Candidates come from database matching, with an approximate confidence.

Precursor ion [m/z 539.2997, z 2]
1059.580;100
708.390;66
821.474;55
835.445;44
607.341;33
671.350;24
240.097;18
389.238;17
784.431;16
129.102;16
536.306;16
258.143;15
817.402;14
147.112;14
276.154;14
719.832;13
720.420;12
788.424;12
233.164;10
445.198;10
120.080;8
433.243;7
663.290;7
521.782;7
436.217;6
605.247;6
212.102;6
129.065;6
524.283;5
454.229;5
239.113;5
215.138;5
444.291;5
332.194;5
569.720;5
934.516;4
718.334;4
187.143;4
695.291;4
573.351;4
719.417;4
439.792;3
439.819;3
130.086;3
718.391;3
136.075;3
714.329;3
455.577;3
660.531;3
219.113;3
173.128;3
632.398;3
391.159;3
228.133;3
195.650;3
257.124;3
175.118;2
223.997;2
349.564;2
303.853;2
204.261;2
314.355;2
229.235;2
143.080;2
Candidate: QQLTAFLEK
Estimated probability: 0.99
Not ruled out: none in contention
Modifications: none | Theoretical neutral mass: 1076.5866 Da | Intensity explained: 52% | Backbone bonds with an ion: 7 of 8 | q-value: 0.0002 | Neutral mass: 1076.585 Da | Order not shown by the fragments: none
Peak annotations: 708.390 -> y6 | 821.474 -> y7 | 607.341 -> y5 | 671.350 -> b6-H2O | 240.097 -> b2-NH3 | 389.238 -> y3 | 784.431 -> b7-H2O | 129.102 -> y1-H2O | 536.306 -> y4 | 258.143 -> y2-H2O | 147.112 -> y1 | 276.154 -> y2 | 120.080 -> immonium F | 433.243 -> internal-LTAF | 524.283 -> b5-H2O | 454.229 -> b4-NH3 | 239.113 -> b2-H2O | 215.138 -> internal-LT | 332.194 -> internal-AFL | 187.143 -> internal-LT-CO | 130.086 -> y1-NH3 | 219.113 -> internal-AF | 257.124 -> b2

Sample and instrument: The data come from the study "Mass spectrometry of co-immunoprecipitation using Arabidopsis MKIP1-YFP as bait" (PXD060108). The biological source of the sample is Arabidopsis thaliana. Recorded for this sample: strain: Col-0; extract: anti-YFP co-immunoprecipitate. The proteins had been digested by trypsin. MS used: Q Exactive. Fragment m/z values are singly charged equivalents where a charge could be assigned, and as recorded otherwise.